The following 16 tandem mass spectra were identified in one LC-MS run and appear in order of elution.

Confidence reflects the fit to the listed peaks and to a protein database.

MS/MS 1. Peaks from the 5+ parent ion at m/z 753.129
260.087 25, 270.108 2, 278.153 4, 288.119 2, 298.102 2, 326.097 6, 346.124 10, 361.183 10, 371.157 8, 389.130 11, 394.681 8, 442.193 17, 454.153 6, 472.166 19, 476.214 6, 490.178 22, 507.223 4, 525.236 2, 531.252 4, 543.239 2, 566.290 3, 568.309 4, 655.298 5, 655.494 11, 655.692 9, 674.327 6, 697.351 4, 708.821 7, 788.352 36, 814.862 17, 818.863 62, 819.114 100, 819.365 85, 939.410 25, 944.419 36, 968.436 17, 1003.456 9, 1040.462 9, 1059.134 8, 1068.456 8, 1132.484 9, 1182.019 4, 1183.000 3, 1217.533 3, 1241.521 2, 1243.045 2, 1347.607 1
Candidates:
1. SGDETPGSEAPGDKAVEEQGDDQDSEKSKPAGSDGER, fairly high, 90%
Formula: C148H233N45O70; Calculated mass: 3760.6056 Da; Protein: Heterogeneous nuclear ribonucleoprotein U-like protein 2 (Hnrnpul2, Q00PI9); Residues the ladder does not order: S1-D3, G7-A10, P11-K14, E17-Q19, G20-D24, S25-E26, K27-K29, P30-S33, G35-R37
Fragment annotation: {"y27^3": 944.419, "y8": 788.352, "y18^2": 939.410, "b3": 260.087, "b5": 490.178, "b5-H2O": 472.166, "PGSEA internal": 442.193, "b4": 389.130, "DET internal": 346.124, "y3": 361.183, "y21^2": 1132.484, "y31^3": 1059.134, "PGSE internal": 371.157, "y8^2": 394.681, "y13^2": 674.327, "y4": 476.214, "PGDKAV internal": 568.309, "y22^2": 1182.019, "y11^2": 566.290, "y23^2": 1217.533, "PGD internal": 270.108, "SEA internal": 288.119}

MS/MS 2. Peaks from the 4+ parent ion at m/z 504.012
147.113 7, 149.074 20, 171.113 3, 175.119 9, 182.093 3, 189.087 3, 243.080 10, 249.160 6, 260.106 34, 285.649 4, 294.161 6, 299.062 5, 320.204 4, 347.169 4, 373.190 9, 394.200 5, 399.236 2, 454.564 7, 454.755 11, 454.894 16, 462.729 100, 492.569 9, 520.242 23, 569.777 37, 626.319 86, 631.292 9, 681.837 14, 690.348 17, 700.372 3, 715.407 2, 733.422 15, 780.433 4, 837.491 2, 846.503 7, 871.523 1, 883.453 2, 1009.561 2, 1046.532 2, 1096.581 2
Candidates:
1. SKENGVSTNSYLGTSNVKK, fairly high, 90%
Formula: C84H141N25O32; Calculated mass: 2012.0174 Da; Protein: Replication factor C subunit 1 (Rfc1, P35601); Residues the ladder does not order: S1-N9, G13-K18
Fragment annotation: {"y7": 733.422, "y1": 147.113, "y8": 846.503, "y9": 1009.561, "y10": 1096.581, "y7-H2O": 715.407}

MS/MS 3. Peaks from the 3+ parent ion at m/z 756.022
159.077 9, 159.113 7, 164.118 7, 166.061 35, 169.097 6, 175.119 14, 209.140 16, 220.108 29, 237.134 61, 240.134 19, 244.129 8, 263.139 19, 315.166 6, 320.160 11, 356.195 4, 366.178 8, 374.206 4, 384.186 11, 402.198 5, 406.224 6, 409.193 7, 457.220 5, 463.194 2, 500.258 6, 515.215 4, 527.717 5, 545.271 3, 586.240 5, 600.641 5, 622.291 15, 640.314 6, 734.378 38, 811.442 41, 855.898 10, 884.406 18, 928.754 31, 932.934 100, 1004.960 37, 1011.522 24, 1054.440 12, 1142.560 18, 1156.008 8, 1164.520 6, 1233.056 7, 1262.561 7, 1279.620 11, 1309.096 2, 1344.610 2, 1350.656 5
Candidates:
1. ASVGSPGGSSEAHMAEPTLSTHR, high, 99%
Formula: C92H148N30O35S; Calculated mass: 2265.0444 Da; Protein: Signal-induced proliferation-associated 1-like protein 3 (Sipa1l3, G3X9J0); Residues the ladder does not order: A1-S2, G8-E11, A15-E16, P17-L19, S20-H22
Fragment annotation: {"y18^2": 932.934, "y7": 811.442, "y20^2": 1004.960, "y9": 1011.522, "b3-H2O": 240.134, "y17^2": 884.406, "y10": 1142.560, "y1": 175.119, "b5-H2O": 384.186, "y11": 1279.620, "y16^2": 855.898, "b2": 159.077, "SVG internal": 244.129, "y4": 500.258, "b4": 315.166, "y11^2": 640.314, "y7^2": 406.224, "b5": 402.198, "y12": 1350.656, "a5": 374.206}

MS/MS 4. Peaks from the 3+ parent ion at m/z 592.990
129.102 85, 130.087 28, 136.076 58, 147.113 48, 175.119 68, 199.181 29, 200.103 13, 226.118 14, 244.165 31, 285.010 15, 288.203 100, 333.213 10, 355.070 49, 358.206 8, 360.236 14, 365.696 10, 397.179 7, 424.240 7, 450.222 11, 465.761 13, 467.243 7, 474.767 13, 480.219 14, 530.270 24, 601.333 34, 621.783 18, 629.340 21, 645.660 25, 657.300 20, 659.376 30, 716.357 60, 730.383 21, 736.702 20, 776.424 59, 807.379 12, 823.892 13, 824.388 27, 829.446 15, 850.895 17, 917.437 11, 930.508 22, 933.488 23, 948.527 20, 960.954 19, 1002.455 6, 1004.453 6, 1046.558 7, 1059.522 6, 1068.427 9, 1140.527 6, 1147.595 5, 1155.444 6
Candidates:
1. KNRLTYATIDGSVNPK, fairly high, 90%
Formula: C77H129N23O25; Calculated mass: 1775.9530 Da; Protein: Transcription termination factor 2 (Ttf2, Q5NC05); Residues the ladder does not order: K1-A7, G11-V13
Fragment annotation: {"y1-H2O": 129.102, "y7": 716.357, "immonium Y": 136.076, "y1": 147.113, "y6": 601.333, "y2": 244.165, "y1-NH3": 130.087, "b8": 948.527, "y8": 829.446, "b2-NH3": 226.118, "b8^2": 474.767, "b8-H2O^2": 465.761, "y3": 358.206, "b7^2": 424.240}

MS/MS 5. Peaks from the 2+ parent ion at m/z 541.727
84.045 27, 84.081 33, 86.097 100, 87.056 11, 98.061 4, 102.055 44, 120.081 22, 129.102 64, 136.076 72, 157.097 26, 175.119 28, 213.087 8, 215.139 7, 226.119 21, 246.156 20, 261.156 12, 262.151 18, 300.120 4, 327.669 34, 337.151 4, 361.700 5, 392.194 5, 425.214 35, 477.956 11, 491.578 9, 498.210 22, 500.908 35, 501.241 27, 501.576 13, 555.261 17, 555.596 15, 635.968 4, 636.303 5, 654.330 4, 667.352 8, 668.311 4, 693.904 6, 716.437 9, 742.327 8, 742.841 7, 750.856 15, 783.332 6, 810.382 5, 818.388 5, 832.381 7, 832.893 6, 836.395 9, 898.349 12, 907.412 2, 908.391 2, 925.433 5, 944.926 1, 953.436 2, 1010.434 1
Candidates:
1. SPDDEFMNK, fairly high, 90%
Formula: C45H67N11O18S; Calculated mass: 1081.4386 Da; Protein: Paraneoplastic antigen-like protein 5 (Pnma5, Q5DTT8); Residues the ladder does not order: E5-F6, N8-K9
Fragment annotation: {"y1-H2O": 129.102, "immonium E": 102.055, "immonium K-NH3": 84.081, "immonium E-H2O": 84.045, "a2": 157.097, "y8^2": 498.210, "immonium F": 120.081, "y7": 898.349, "y2": 261.156, "immonium N": 87.056, "y6": 783.332, "y3": 392.194, "y5": 668.311, "b3": 300.120}

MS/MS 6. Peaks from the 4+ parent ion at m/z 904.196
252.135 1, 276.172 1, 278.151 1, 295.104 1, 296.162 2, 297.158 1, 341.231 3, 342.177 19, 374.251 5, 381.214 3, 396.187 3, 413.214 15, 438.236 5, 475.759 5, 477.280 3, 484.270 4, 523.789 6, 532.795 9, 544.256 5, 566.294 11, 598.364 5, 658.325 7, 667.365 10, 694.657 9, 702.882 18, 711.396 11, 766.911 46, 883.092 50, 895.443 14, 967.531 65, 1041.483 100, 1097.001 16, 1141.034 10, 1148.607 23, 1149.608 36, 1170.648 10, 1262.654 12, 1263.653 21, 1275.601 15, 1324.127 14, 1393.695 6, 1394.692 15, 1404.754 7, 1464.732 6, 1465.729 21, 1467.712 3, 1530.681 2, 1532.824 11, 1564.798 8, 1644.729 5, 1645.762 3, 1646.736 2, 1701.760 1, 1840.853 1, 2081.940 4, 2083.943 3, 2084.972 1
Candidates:
1. ALREKGPSQPPTAAQPSGPVNMEETRPEGGYFSK, fairly high, 90%
Formula: C156H245N45O52S; Calculated mass: 3612.7631 Da; Protein: PALM2-AKAP2 fusion protein (Pakap, O54931); Residues the ladder does not order: A1-R3, E4-K5, G6-Q9, P11-A13, P16-G18, P19-V20, M22-E28, G29-Y31, F32-K34
Fragment annotation: {"y19^2": 1041.483, "b9": 967.531, "y25^3": 883.092, "b15^2": 766.911, "b14^2": 702.882, "y20-NH3^2": 1097.001, "y24^2": 1275.601, "y25^2": 1324.127, "PPTAAQ internal": 566.294, "b15": 1532.824, "y21^2": 1141.034, "b13^2": 667.365, "y19^3": 694.657, "b10^2": 532.795, "b14": 1404.754, "y6": 658.325, "b10-H2O^2": 523.789, "b9-NH3^2": 475.759, "b5": 598.364, "PPTAA internal": 438.236, "y14": 1644.729, "b9^2": 484.270, "y19": 2081.940, "y3": 381.214, "b3": 341.231, "y13": 1530.681, "PPT internal": 296.162, "AQP internal": 297.158, "PPT-H2O internal": 278.151, "y16": 1840.853}
Apparently also in the isolation window: NQVAMNPTNTVFDAKR (2+, m/z 903.45): b3 342.177, y3 374.251, b4 413.214, b5 544.256, y10 1148.607, y11 1262.654, y12 1393.695, y13 1464.732

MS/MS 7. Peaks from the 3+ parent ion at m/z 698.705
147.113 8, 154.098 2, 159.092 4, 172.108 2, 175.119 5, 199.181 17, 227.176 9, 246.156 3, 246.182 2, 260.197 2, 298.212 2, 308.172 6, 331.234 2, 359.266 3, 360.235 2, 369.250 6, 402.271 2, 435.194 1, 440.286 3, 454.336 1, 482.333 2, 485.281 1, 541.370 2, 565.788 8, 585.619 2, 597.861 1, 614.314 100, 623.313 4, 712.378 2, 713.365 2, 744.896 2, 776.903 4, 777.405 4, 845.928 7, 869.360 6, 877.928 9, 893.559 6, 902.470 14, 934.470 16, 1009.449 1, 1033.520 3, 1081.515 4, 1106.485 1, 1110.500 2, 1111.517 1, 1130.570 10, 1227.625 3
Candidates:
1. IILSDEGKM[+15.9949]YGRNELIAR, fairly high, 90%
Formula: C90H152N26O29S; Calculated mass: 2093.0939 Da; Residues the ladder does not order: S4-D5, G7-I16
Fragment annotation: {"a2": 199.181, "y16^2": 934.470, "y16-CH4SO^2": 902.470, "b2": 227.176, "y15^2": 877.928, "y15-CH4SO^2": 845.928, "y1": 175.119, "y16^3": 623.313, "y13^2 isotope": 777.405, "y13^2": 776.903, "y2": 246.156, "LIA internal": 298.212, "y12^2": 712.378, "y13-CH4SO^2": 744.896, "y15^3": 585.619}
Apparently also in the isolation window: GLPPNTTDQDLVK (2+, m/z 699.37): y1 147.113, y2 246.182, y3 359.266, y9 1033.520, y10 1130.570, y11 1227.625

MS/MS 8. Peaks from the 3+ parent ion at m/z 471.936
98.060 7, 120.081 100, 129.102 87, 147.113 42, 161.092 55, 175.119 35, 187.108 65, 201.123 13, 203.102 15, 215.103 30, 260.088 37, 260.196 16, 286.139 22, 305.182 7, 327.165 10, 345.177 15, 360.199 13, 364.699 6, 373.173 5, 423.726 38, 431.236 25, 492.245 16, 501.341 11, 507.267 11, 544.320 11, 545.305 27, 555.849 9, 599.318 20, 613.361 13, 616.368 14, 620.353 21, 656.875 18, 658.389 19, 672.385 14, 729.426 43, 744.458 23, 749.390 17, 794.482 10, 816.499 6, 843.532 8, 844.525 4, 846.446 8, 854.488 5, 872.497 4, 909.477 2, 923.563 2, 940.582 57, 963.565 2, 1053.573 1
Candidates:
1. TSDGIPVKDLQLK, high, 99%
Formula: C62H108N16O21; Calculated mass: 1412.7875 Da; Protein: RNA binding motif protein 6 (Rbm6, S4R1W5); Residues the ladder does not order: G4-I5, L10-Q11
Fragment annotation: {"y1-H2O": 129.102, "y8": 940.582, "a2": 161.092, "y1": 147.113, "SDG internal": 260.088, "y6": 744.458, "y12^2": 656.875, "y2": 260.196, "y5": 616.368, "y11^2": 613.361, "y4": 501.341, "y10^2": 555.849, "y7": 843.532, "SDGI internal": 373.173, "y8-NH3": 923.563}
Apparently also in the isolation window: DVALLQER (2+, m/z 472.26): y1 175.119, b2 215.103, b3 286.139, y4 545.305, y5 658.389, y6 729.426

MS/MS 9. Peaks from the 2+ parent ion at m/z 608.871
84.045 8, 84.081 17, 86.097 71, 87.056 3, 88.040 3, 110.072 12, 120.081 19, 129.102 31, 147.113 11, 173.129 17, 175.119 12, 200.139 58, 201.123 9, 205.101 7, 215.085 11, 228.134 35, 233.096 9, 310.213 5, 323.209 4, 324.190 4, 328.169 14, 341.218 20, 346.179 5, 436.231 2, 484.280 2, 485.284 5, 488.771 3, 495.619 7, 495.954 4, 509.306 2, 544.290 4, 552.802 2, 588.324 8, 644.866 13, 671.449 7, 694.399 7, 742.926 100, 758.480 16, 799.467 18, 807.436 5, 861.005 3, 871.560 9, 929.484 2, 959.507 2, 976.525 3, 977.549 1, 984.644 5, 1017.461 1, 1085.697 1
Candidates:
1. MTLISPSVLKK, high, 99%
Formula: C55H101N13O15S; Calculated mass: 1215.7261 Da; Protein: Lysine-specific demethylase 4C (Kdm4c, Q8VCD7); Residues the ladder does not order: P6-K10
Fragment annotation: {"immonium L/I": 86.097, "y1-H2O": 129.102, "immonium K-NH3": 84.081, "y7": 758.480, "b3-H2O": 328.169, "b2-H2O": 215.085, "y1": 147.113, "b2": 233.096, "y8": 871.560, "y6": 671.449, "a2": 205.101, "b3": 346.179, "y9": 984.644, "y10": 1085.697}

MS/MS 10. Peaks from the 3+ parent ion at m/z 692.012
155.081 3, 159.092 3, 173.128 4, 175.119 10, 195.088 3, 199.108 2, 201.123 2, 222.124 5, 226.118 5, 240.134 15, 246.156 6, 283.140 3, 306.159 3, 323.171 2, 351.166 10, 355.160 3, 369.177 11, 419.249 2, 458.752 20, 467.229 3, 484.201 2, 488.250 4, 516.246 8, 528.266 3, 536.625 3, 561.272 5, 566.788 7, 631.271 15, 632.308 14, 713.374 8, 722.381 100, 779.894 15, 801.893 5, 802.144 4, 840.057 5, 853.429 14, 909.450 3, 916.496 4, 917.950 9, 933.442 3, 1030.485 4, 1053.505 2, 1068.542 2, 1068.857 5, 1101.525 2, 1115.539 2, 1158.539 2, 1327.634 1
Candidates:
1. [-17.0265]-QKEFDPTITDGSLSGPSRR, fairly high, 90%
Formula: C88H140N26O32; Calculated mass: 2073.0127 Da; Protein: Caldesmon 1 (Cald1, E9QA15); Residues the ladder does not order: Q1-K2, P6-I8, T9-D10, G11-R18
Fragment annotation: {"y14^2": 722.381, "y9^2": 458.752, "b5": 631.271, "b2": 240.134, "y15^2": 779.894, "y16^2": 853.429, "b3": 369.177, "y1": 175.119, "b3-H2O": 351.166, "y17^2": 917.950, "y14-H2O^2": 713.374, "b4": 516.246, "y11^2": 566.788, "b2-H2O": 222.124, "a4": 488.250, "y9": 916.496, "SL-CO internal": 173.128, "GP internal": 155.081, "PTITD internal": 528.266, "PT internal": 199.108, "SL internal": 201.123, "b10": 1158.539, "y11-NH3": 1115.539}

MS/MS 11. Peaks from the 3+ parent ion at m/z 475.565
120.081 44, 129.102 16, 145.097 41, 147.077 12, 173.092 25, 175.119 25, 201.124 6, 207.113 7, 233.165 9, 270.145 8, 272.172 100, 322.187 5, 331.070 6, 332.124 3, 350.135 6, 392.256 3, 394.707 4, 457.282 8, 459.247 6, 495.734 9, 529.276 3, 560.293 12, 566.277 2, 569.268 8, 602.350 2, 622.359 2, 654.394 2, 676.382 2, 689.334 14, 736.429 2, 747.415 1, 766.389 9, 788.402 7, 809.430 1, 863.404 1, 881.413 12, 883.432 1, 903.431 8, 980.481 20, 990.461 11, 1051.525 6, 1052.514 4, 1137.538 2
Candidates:
1. SSIFSDVETHFR, high, 99%
Formula: C63H93N17O21; Calculated mass: 1423.6732 Da; Protein: Zinc finger protein 280C (Znf280c, Q6P3Y5); Residues the ladder does not order: S1-I3
Fragment annotation: {"immonium F": 120.081, "y1": 175.119, "y5": 689.334, "y4": 560.293, "a2": 147.077, "y8": 990.461, "y8^2": 495.734, "y9^2": 569.268, "b3-H2O": 270.145, "y7": 903.431, "y6": 788.402, "FSD internal": 350.135, "y3": 459.247, "y2": 322.187, "y6^2": 394.707, "FSD-H2O internal": 332.124, "y9": 1137.538}

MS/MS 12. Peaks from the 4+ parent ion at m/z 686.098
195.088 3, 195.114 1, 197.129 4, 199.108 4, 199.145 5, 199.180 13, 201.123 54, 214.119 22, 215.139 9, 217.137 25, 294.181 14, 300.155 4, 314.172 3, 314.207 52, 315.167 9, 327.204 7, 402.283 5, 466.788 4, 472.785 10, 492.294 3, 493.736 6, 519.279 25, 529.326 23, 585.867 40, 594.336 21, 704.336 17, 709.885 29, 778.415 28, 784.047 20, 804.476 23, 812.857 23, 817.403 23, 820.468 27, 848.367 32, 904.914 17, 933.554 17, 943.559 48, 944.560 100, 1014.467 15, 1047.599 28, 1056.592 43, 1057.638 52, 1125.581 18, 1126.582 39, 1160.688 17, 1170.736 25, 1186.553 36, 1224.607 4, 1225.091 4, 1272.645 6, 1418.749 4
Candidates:
1. LFDRGDFYTAHGEDALLAAREVFK, fairly high, 90%
Formula: C125H185N33O37; Calculated mass: 2740.3609 Da; Protein: DNA mismatch repair protein Msh2 (Msh2, P43247); Residues the ladder does not order: L1-D6, F7-Y8, T9-A10, G12-D14, A18-E21, F23-K24
Fragment annotation: {"b10": 1186.553, "b15^2": 848.367, "y13^2": 709.885, "y14^2": 778.415, "y7": 820.468, "y14^3": 519.279, "b14^2": 812.857, "y8": 933.554, "b6": 704.336, "b16^2": 904.914, "b8": 1014.467, "y2": 294.181, "y3^2": 197.129, "DAL internal": 300.155, "b22^2": 1224.607}

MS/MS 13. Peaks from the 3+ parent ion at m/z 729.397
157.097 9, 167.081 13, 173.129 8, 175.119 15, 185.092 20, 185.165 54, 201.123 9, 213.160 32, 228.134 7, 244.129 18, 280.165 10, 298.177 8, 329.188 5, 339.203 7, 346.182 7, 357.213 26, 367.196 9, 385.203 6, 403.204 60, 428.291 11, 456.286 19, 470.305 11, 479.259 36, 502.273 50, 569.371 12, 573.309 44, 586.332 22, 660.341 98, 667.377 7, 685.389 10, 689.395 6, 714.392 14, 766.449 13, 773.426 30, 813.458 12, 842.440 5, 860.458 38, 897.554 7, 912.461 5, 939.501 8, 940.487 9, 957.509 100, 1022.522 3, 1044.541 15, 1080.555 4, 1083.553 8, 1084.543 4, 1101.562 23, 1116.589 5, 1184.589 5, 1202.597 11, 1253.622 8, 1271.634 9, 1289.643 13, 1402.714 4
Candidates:
1. LVSGVLGSALSTGSPSLSAVGNGR, high, 99%
Formula: C92H160N28O33; Calculated mass: 2185.1703 Da; Protein: Lysine-specific demethylase 3B (Kdm3b, Q6ZPY7); Residues the ladder does not order: L1-V2, S3-G4, L6-L10, S11-T12, N22-G23
Fragment annotation: {"y10": 957.509, "y7": 660.341, "y4": 403.204, "a2": 185.165, "y5": 502.273, "y6": 573.309, "y9": 860.458, "y10^2": 479.259, "b2": 213.160, "y8": 773.426, "b4": 357.213, "y12": 1101.562, "SP internal": 185.092, "b5": 456.286, "VSG internal": 244.129, "y1": 175.119, "y11": 1044.541, "b9-H2O": 766.449, "y14": 1289.643, "SP-H2O internal": 167.081, "PSL-H2O internal": 280.165, "y10-NH3": 940.487, "y14-H2O": 1271.634, "GV internal": 157.097, "LS internal": 201.123, "y10-H2O": 939.501, "y12-H2O": 1083.553, "PSL internal": 298.177, "LS-CO internal": 173.129, "AVG internal": 228.134, "b4-H2O": 339.203, "y3": 346.182, "y9-H2O": 842.440, "y12-NH3": 1084.543}

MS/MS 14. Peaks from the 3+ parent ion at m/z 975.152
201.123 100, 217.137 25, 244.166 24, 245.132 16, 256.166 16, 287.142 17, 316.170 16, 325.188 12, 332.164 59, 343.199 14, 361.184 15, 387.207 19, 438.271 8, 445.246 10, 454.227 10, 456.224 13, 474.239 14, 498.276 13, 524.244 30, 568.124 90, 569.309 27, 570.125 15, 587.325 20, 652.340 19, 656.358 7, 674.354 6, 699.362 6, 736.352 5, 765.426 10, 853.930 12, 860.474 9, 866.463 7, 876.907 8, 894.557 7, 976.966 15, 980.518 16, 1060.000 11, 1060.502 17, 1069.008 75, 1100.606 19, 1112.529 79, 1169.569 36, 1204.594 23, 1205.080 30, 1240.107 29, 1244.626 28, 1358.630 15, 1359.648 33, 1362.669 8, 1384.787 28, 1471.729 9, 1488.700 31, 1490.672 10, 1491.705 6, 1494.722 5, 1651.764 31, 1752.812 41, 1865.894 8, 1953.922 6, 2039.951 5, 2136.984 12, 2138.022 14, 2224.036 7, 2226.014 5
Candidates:
1. TVMIAAISPSSLTYEDTYNTLKYADR, high, 99%
Formula: C129H203N31O44S; Calculated mass: 2922.4321 Da; Protein: Kinesin-like protein KIF18B (Kif18b, Q6PFD6); Residues the ladder does not order: T1-V2, T17-Y18, A24-R26
Fragment annotation: {"b2": 201.123, "y19^2": 1112.529, "y18^2": 1069.008, "b3": 332.164, "y14": 1752.812, "y11": 1359.648, "y12": 1488.700, "y13": 1651.764, "y4": 524.244, "y22^2": 1240.107, "y10": 1244.626, "b6-H2O": 569.309, "MI-CO internal": 217.137, "y21^2": 1204.594, "b6": 587.325, "y5": 652.340, "MIAA internal": 387.207, "y18-NH3^2": 1060.502, "MI internal": 245.132, "MIA internal": 316.170, "y8": 980.518, "IAA internal": 256.166, "y3": 361.184, "y16^2": 976.966, "AAIS internal": 343.199, "b5-H2O": 498.276, "y18": 2136.984, "y18-H2O^2": 1060.000, "y6": 765.426, "b4": 445.246, "y14^2": 876.907, "y15": 1865.894, "y7": 866.463, "y19": 2224.036, "y17": 2039.951}

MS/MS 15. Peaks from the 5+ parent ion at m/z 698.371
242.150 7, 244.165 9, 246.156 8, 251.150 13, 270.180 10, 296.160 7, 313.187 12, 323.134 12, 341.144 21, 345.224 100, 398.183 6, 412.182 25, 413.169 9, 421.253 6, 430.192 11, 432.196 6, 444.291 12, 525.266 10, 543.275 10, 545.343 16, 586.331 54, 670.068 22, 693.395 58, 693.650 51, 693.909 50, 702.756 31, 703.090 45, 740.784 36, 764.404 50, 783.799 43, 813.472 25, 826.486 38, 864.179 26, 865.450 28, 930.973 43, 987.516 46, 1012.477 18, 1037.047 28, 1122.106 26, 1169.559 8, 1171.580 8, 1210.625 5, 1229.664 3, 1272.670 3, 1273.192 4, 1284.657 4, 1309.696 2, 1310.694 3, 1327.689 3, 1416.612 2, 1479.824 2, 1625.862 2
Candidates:
1. ETQAINSSLSTLGLVIMALSNKESHVPYRNSK, fairly high, 90%
Formula: C150H251N43O50S; Calculated mass: 3486.8141 Da; Residues the ladder does not order: E1-A4, N6-L9, S10-L12, G13-L14, A18-V26, P27-K32
Fragment annotation: {"y6": 764.404, "y17^2": 987.516, "y16^2": 930.973, "y15^2": 865.450, "y18^2": 1037.047, "y20^2": 1122.106, "b4-H2O": 412.182, "b3-H2O": 341.144, "QAI internal": 313.187, "b4": 430.192, "GLV internal": 270.180, "b5-H2O": 525.266, "b5": 543.275, "b4-NH3": 413.169, "y23^2": 1272.670}

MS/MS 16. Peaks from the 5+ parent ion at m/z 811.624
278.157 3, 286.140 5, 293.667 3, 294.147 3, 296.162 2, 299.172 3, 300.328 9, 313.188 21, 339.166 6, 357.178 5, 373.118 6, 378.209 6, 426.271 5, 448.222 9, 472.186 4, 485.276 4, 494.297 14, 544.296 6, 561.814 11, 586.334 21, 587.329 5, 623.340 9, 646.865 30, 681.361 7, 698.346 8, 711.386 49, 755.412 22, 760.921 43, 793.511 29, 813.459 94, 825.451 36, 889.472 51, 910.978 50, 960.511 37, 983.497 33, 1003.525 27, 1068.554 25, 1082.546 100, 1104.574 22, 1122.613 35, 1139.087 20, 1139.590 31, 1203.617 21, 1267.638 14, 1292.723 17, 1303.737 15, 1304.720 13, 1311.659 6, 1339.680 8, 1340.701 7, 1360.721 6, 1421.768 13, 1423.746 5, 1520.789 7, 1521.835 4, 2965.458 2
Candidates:
1. AQLIVGWRELHGPFSEVEDLEQVEGISGKQVESFLK, fairly high, 90%
Formula: C183H285N47O57; Calculated mass: 4053.0847 Da; Protein: Kinesin-like protein KIF22 (Kif22, Q3V300); Residues the ladder does not order: A1-L3, V5-H11, G12-E16, G25-I26, S27-V31, S33-K36
Fragment annotation: {"b19^2": 1082.546, "y16^2": 889.472, "b16^2": 910.978, "y13^2": 711.386, "y14^2": 760.921, "b17^2": 960.511, "y10": 1122.613, "b20^2 isotope": 1139.590, "y12^2": 646.865, "y18^2": 1003.525, "b21^2": 1203.617, "b3": 313.188, "b20^2": 1139.087, "y12": 1292.723, "b11": 1303.737, "y4": 494.297, "b22^2": 1267.638, "y13": 1421.768, "y10^2": 561.814, "y5": 623.340, "EQV-H2O internal": 339.166, "VEG internal": 286.140, "EQV internal": 357.178, "b4": 426.271, "KQVE internal": 485.276, "b3-NH3": 296.162}

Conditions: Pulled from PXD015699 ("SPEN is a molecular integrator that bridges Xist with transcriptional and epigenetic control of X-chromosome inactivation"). Organism of origin: Mus musculus. Experimental condition: material: nuclear extract; extract: GFP-trap immunoprecipitate. Protease for the digest: trypsin. Precursors were fragmented using HCD; instrument: Q Exactive HF-X.